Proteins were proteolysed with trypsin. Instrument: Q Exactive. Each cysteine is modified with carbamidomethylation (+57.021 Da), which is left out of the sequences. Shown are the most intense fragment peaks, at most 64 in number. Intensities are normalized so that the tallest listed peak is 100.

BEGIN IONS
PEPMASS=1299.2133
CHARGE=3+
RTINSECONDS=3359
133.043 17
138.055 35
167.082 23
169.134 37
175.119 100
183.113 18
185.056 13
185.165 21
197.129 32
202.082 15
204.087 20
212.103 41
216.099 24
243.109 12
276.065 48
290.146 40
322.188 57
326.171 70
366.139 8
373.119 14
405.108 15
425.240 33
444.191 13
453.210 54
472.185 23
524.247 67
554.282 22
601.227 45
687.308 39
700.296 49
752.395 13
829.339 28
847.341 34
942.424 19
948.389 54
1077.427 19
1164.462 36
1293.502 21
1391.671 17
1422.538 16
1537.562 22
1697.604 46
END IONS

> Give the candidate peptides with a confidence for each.
CDPVEVELDNQVVTASQSNICDEESETCYAYDR, probability 0.99

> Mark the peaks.
a(1) (133.043); internal PV-CO (169.134); y(1) (175.119); internal PV (197.129); internal SN (202.082); internal SQ (216.099); internal NQ (243.109); b(2) (276.065); y(2) (290.146); internal PVE (326.171); b(3) (373.119); internal CDE (405.108); internal PVEV (425.240); a(4) (444.191); y(3) (453.210); b(4) (472.185); y(4) (524.247); internal PVEVE (554.282); b(5) (601.227); y(5) (687.308); b(6) (700.296); b(7) (829.339); y(6) (847.341); b(8) (942.424); y(7) (948.389); y(8) (1077.427); y(9) (1164.462); y(10) (1293.502); y(11) (1422.538); y(12) (1537.562); y(13) (1697.604)

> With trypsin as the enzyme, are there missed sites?
Zero.